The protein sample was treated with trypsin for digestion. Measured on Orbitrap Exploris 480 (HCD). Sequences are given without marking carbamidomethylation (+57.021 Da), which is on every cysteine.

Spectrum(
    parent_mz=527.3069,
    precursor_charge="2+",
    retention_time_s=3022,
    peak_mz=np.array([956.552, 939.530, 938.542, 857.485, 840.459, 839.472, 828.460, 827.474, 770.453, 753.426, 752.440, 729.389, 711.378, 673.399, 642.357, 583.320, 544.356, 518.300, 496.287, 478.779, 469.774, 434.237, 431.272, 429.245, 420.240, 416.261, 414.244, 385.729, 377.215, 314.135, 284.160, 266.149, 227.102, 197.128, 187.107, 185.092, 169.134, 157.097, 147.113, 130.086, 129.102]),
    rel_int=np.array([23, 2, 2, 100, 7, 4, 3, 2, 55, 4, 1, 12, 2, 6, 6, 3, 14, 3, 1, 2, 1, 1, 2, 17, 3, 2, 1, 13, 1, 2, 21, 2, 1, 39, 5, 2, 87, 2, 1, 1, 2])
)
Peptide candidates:
1. PVSPELRQK (confidence 99%)
Elemental formula: C46H80N14O14
Monoisotopic mass: 1052.5978 Da
Intensity explained: 93%
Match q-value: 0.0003
Observed mass: 1052.599 Da
Stretches of unproven order: R7-Q8
Labelled peaks: 147.113 [y1], 431.272 [y3], 544.356 [y4], 673.399 [y5], 770.453 [y6], 385.729 [y6²⁺], 857.485 [y7], 429.245 [y7²⁺], 956.552 [y8], 478.779 [y8²⁺], 197.128 [b2], 284.160 [b3], 129.102 [y1-H2O], 130.086 [y1-NH3], 414.244 [y3-NH3], 752.440 [y6-H2O], 753.426 [y6-NH3], 377.215 [y6-NH3²⁺], 839.472 [y7-H2O], 840.459 [y7-NH3], 420.240 [y7-H2O²⁺], 938.542 [y8-H2O], 939.530 [y8-NH3], 469.774 [y8-H2O²⁺], 266.149 [b3-H2O], 169.134 [a2], 518.300 [precursor-H2O²⁺], 157.097 [internal SP-CO], 185.092 [internal SP], 187.107 [internal VS], 227.102 [internal PE], 314.135 [internal SPE], 496.287 [internal PELR]